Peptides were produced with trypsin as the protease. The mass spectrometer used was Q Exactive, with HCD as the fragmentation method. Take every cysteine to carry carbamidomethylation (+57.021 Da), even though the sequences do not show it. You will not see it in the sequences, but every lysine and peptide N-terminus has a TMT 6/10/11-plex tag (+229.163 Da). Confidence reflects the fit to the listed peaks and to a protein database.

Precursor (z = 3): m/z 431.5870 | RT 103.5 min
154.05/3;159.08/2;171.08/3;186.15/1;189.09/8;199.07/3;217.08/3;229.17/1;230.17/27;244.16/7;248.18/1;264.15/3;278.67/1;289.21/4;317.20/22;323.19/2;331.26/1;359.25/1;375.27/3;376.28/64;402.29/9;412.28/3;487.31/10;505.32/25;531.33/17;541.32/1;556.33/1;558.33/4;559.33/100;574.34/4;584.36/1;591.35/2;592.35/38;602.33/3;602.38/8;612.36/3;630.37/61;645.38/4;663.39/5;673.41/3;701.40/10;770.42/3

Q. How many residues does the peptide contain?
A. Length: 8 residues.

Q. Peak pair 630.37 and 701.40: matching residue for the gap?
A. With a residue mass of 71.04, alanine (A) matches the gap of 71.03.

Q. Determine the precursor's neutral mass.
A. Take the m/z, subtract 1.00728, multiply what remains by 3, and you get 1291.739 Da.

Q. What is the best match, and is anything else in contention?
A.
* SLEAASEK (secure, 99%)

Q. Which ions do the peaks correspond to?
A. 559.33 -> b3, 376.28 -> y1, 630.37 -> b4, 592.35 -> y3, 230.17 -> tag ion, 505.32 -> y2, 317.20 -> b1, 531.33 -> a3, 701.40 -> b5, 487.31 -> y2-H2O, 402.29 -> a2, 602.38 -> a4, 189.09 -> int. SE-CO, 244.16 -> y2-H2O²⁺, 663.39 -> y4, 574.34 -> y3-H2O, 289.21 -> a1, 645.38 -> y4-H2O, 199.07 -> int. SE-H2O, 673.41 -> a5, 612.36 -> b4-H2O, 770.42 -> b6-H2O, 217.08 -> int. SE, 412.28 -> b2-H2O, 159.08 -> int. AS, 323.19 -> y4-H2O²⁺, 541.32 -> b3-H2O, 359.25 -> y1-NH3

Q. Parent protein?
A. Tropomyosin alpha-4 chain (TPM4, P67936), residues 170 to 177.

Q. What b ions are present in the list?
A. b1, b3, b4 and b5.

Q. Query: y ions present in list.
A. y1, y2, y3 and y4.